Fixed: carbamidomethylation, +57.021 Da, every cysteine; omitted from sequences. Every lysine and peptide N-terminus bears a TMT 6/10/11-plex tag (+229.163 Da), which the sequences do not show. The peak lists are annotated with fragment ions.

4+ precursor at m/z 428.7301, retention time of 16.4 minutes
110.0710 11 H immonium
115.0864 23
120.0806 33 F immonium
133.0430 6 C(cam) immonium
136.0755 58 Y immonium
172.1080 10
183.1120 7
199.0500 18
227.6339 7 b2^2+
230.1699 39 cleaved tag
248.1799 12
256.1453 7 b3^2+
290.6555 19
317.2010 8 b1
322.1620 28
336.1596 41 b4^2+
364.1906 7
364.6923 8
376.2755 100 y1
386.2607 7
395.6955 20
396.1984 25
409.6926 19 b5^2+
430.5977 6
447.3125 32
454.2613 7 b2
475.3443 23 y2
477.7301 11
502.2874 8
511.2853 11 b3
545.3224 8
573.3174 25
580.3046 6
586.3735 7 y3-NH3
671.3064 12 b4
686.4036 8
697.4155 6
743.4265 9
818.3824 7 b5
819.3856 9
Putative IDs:
  SHGCFYQQVK | 0.99
Elemental formula: C71[13C]8H120N18[15N]2O20S
Matched intensity: 56%
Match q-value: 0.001
Taxon: Homo sapiens
Residues whose order the peaks leave open: Y6-Q8

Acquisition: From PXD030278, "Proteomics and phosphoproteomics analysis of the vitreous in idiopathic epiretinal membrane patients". The sample under study is from Homo sapiens. Recorded for this sample: material: vitreous humor. Enzymatic digestion was performed using trypsin. These are HCD spectra acquired on Orbitrap Exploris 480.